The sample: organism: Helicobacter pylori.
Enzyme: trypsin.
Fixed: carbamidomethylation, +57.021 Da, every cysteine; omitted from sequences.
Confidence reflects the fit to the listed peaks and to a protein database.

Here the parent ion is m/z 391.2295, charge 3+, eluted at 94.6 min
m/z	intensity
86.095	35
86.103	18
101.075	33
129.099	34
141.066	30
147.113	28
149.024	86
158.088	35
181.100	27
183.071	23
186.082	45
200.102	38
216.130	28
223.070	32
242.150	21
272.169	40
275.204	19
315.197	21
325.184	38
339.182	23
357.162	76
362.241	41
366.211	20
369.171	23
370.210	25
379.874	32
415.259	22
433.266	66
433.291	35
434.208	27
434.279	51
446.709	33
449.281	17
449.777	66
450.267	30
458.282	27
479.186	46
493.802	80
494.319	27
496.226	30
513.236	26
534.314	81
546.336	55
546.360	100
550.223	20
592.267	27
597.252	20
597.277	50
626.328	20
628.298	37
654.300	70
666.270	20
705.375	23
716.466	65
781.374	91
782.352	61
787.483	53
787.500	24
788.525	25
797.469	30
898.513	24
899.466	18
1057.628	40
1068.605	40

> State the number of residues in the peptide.
Peptide length = 12 residues.

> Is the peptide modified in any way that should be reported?
None to report.

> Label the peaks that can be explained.
- y1 +K, 147.11
- y2 +K, 275.20
- y3 +S, 362.24
- y5 +IA, 546.36
- y7 +GI, 716.47
- y8 +A, 787.50
- y9++ +Q, 458.28
- y10++ +A, 493.80
- y11 +A, 1057.63
- b6, 513.24
- b7 +I, 626.33
- y4-H2O, 415.26
- y9-H2O++, 449.28
- y9-NH3++, 449.78
- int(AGI), 242.15
- int(QAGI), 370.21
- Imm-L/I, 86.10

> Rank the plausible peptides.
NAAQAGIIASKK (99%)